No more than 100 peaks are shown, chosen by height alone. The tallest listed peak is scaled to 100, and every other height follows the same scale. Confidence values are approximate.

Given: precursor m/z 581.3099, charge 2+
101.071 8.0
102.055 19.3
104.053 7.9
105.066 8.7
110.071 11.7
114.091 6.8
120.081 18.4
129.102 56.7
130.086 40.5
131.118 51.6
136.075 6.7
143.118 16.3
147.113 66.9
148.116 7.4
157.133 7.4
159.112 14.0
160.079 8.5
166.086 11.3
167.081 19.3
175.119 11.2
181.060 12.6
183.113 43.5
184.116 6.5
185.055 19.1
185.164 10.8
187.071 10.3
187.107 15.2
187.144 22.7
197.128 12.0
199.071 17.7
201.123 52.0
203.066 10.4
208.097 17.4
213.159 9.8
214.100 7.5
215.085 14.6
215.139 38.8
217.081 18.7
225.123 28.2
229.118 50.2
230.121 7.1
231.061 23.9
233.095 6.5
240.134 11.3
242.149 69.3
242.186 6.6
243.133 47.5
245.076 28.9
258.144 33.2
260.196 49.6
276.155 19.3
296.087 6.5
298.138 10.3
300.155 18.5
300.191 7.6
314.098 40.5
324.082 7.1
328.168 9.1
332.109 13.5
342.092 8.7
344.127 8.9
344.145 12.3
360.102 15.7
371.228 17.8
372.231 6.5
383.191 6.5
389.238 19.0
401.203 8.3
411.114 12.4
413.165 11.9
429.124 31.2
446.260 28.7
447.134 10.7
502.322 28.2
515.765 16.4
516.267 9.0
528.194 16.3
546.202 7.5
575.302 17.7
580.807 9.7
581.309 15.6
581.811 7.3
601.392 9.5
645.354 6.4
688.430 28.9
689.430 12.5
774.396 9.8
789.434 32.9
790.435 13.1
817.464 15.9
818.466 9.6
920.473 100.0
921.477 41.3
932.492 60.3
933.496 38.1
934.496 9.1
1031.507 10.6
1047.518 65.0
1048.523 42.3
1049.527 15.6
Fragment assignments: 147.113 (y1 +K), 276.155 (y2 +E), 389.238 (y3 +I), 446.260 (y4 +G), 575.302 (y5 +E), 789.434 (y7 +TL), 920.473 (y8 +M), 242.149 (b2 +IQ), 129.102 (y1-H2O), 130.086 (y1-NH3), 258.144 (y2-H2O), 371.228 (y3-H2O), 1031.507 (y9-NH3), 515.765 (y9-H2O++), 225.123 (b2-NH3), 581.309 (p++), 300.155 (internal LEG), 401.203 (internal TLEG), 101.071 (Q immonium), 102.055 (E immonium), 104.053 (M immonium), 148.116 (y1 isotope), 372.231 (y3-H2O isotope), 516.267 (y9-H2O++ isotope), 581.811 (p++ isotope), 790.435 (y7 isotope), 921.477 (y8 isotope)
Possible identities: {"IQMTLEGIEK": 0.90}
PTMs: none | Formula: C50H88N12O17S | Mass error: -5.0 ppm | Intensity explained: 35% | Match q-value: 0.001 | Protein: Phosphoglycerate mutase family protein (Bm6322, A0A4E9FJB8) | Precursor neutral mass: 1160.605 Da
Apparently also in the isolation window: IDDESVLELK, 2+, precursor 580.81. Ions: 229.118 (b2), 260.196 (y2), 344.145 (b3), 502.322 (y4), 601.392 (y5), 817.464 (y7), 932.492 (y8), 1047.518 (y9)

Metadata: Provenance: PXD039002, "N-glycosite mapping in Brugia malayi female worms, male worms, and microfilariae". Sample organism: Brugia malayi. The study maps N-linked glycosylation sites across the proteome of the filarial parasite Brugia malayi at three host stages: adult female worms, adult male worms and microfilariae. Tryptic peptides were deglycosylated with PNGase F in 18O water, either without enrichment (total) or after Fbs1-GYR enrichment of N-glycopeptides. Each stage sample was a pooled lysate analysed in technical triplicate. Recorded for this sample: material: microfilariae; time: microfilariae; treatment: PNGase F deglycosylation in 18O water; extract: total tryptic peptides (no enrichment). The digest was prepared with trypsin. The fragmentation method was HCD, and the measurements were made on Q Exactive.